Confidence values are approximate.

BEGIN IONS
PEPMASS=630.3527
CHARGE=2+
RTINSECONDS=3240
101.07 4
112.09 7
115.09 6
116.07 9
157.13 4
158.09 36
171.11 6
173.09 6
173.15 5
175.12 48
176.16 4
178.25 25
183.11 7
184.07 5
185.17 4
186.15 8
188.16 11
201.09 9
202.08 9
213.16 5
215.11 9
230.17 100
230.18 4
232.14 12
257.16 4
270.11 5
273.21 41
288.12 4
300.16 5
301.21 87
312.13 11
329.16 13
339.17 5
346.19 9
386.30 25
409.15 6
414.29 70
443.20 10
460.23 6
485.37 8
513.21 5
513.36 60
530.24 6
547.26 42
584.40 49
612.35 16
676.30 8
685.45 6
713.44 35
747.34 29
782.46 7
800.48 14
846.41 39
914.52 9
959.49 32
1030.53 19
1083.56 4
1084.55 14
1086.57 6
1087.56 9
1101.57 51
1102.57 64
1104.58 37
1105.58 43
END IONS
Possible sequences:
1. (+229.16)-AIVAESNNGR [confident]
Modifications: a TMT 6/10/11-plex tag on the N-terminus
Molecular formula: C49[13C]4H91N16[15N]O18
Calculated mass: 1258.6833 Da
Bonds covered: 9 of 9
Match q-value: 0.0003
Organism: Desulfitobacterium hafniense
Neutral mass: 1258.691 Da
Termini: one end was not made by the enzyme
Order not shown by the fragments: none
Fragment ions:
  112.09 immonium R-NH3
  158.09 y1-NH3
  171.11 VA internal
  173.09 AE-CO internal
  175.12 y1
  184.07 SN-H2O internal
  185.17 IV-CO internal
  201.09 AE internal
  202.08 SN internal
  213.16 IV internal
  215.11 y2-NH3
  230.17 cleaved tag
  232.14 y2
  270.11 AES-H2O internal
  273.21 a1
  288.12 AES internal
  300.16 VAE internal
  301.21 b1
  329.16 y3-NH3
  346.19 y3
  386.30 a2
  414.29 b2
  443.20 y4-NH3
  460.23 y4
  485.37 a3
  513.36 b3
  530.24 y5-NH3
  547.26 y5
  584.40 b4
  676.30 y6
  685.45 a5
  713.44 b5
  747.34 y7
  782.46 b6-H2O
  800.48 b6
  846.41 y8
  914.52 b7
  959.49 y9

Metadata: The sample material stems from Desulfitobacterium hafniense DCB-2. Recorded for this sample: strain: DCB-2; material: cells; extract: OFF-Gel peptide fraction; fraction: 07. Digest: trypsin. Recorded with HCD fragmentation (instrument: Orbitrap Fusion Lumos).